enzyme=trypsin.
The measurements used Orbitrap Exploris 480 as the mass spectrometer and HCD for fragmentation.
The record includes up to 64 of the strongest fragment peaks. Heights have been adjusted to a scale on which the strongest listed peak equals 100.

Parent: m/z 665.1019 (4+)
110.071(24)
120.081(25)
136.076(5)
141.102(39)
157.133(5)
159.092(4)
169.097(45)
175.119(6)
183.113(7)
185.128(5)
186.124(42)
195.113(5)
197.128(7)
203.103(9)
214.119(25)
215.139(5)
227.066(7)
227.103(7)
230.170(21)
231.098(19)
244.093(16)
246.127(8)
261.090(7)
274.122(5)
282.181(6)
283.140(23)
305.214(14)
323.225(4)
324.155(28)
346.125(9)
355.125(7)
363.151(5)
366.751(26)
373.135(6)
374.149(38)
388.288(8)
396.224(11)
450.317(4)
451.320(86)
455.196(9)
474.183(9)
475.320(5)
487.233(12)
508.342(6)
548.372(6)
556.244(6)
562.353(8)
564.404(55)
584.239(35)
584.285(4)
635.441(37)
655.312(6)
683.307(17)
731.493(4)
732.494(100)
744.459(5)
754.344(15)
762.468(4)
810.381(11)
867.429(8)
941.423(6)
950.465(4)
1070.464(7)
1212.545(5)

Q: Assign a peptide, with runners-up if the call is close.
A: NVC[Carbamidomethyl]LPPEMEVALTEDQVPALK[TMTpro]
Confidence in the match: very strong
Also possible: n/a

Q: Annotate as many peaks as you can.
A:
451.320,y1
564.404,y2
635.441,y3
732.494,y4
366.751,y4(2+)
214.119,b2
374.149,b3
487.233,b4
584.285,b5
810.381,b7
941.423,b8
1070.464,b9
186.124,a2
141.102,PA-CO internal
157.133,AL-CO internal
169.097,PA internal
185.128,AL internal
195.113,PP internal
197.128,VP internal
203.103,TE-CO internal
215.139,LT internal
227.103,PE internal
231.098,TE internal
244.093,DQ internal
246.127,C[Carbamidomethyl]L-CO internal
261.090,EM internal
274.122,C[Carbamidomethyl]L internal
282.181,PAL internal
324.155,PPE internal
346.125,TED internal
355.125,EDQ-H2O internal
373.135,EDQ internal
396.224,QVPA internal
455.196,PPEM internal
474.183,TEDQ internal
584.239,PPEME internal
683.307,PPEMEV internal
305.214,cleaved tag

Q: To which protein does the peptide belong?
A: Microtubule-associated protein 4 (MAP4, P27816), residues 533 to 553.

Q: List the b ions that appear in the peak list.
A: b2, b3, b4, b5, b7, b8 and b9.